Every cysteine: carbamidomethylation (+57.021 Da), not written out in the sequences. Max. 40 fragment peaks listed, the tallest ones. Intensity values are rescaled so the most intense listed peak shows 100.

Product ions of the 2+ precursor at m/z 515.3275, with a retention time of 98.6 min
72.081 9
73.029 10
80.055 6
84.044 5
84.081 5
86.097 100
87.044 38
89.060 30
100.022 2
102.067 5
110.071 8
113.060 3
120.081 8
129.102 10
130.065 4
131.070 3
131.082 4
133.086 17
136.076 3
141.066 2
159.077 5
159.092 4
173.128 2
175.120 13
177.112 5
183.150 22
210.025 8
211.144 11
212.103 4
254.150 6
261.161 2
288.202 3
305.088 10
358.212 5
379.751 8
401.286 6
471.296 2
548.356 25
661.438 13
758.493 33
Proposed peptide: ASLPLFLLR
Probability: 99%
Precursor error: +2.1 ppm
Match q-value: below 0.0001
Source protein: Noc2p family protein (BN1205_074070, B9QB60)
Species: Toxoplasma gondii
Annotated peaks:
| m/z | ion |
|---|---|
| 175.12 | y1 +R |
| 288.20 | y2 +L |
| 401.29 | y3 +L |
| 548.36 | y4 +F |
| 661.44 | y5 +L |
| 758.49 | y6 +P |
| 379.75 | y6²⁺ |
| 159.08 | b2 +AS |
| 471.30 | y8-NH3²⁺ |
| 141.07 | b2-H2O |
| 254.15 | b3-H2O |
| 131.08 | a2 |
| 183.15 | internal-LP-CO |
| 211.14 | internal-LP |
| 261.16 | internal-LF |
| 358.21 | internal-PLF |
| 86.10 | immonium L/I |
| 120.08 | immonium F |

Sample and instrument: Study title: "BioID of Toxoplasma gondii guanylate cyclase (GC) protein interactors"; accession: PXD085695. The sample was obtained from Toxoplasma gondii RH. Sample conditions: strain: RH; material: tachyzoites (purified from human foreskin fibroblasts); treatment: biotin 160 µM; time: 18 h; medium: D10 medium on human foreskin fibroblasts; extract: streptavidin pull-down of biotinylated proteins, on-bead trypsin digest. The protease here was trypsin. The mass spectrometer used for acquisition was Q Exactive.